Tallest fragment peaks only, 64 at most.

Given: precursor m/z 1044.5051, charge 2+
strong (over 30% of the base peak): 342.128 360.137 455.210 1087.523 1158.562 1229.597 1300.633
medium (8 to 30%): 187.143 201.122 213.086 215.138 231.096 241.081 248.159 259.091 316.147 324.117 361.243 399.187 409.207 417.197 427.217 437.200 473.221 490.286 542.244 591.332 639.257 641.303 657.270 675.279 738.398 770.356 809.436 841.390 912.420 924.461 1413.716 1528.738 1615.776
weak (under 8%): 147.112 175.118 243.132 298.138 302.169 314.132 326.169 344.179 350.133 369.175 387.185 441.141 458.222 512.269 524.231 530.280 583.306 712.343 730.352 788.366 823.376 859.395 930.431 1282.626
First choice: EETLSDLAAAYDAFTELTK (near certain)
Modifications: none | Elemental formula: C92H142N20O35 | Calculated mass: 2086.9946 Da | Mass error: +0.5 ppm | Share of listed intensity explained: 84% | Bond coverage: 17 of 18 | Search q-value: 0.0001 | Source protein: BRO1 domain-containing protein (TRIADDRAFT_38299, B3S8N5) | Protein positions: 649-667 | Neutral mass: 2086.996 Da | Residues the ladder does not order: none
Fragment matches: 147.112 y1, 248.159 y2, 361.243 y3, 490.286 y4, 591.332 y5, 738.398 y6, 809.436 y7, 924.461 y8, 1087.523 y9, 1158.562 y10, 1229.597 y11, 1300.633 y12, 1413.716 y13, 1528.738 y14, 1615.776 y15, 259.091 b2, 360.137 b3, 473.221 b4, 675.279 b6, 788.366 b7, 859.395 b8, 930.431 b9, 1282.626 y12-H2O, 241.081 b2-H2O, 342.128 b3-H2O, 455.210 b4-H2O, 542.244 b5-H2O, 657.270 b6-H2O, 770.356 b7-H2O, 841.390 b8-H2O, 912.420 b9-H2O, 231.096 a2, 187.143 internal-TL-CO, 201.122 internal-LS, 215.138 internal-TL, 243.132 internal-EL, 298.138 internal-LSD-H2O, 302.169 internal-TLS, 316.147 internal-LSD, 326.169 internal-ETL-H2O, 344.179 internal-ETL, 350.133 internal-AYD, 387.185 internal-SDLA, 417.197 internal-TLSD

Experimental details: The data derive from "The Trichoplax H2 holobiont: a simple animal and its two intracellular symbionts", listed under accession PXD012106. Source organism: Trichoplax sp. H2. Enzymatic digestion was performed using trypsin. Instrument: Q Exactive; fragmentation: HCD.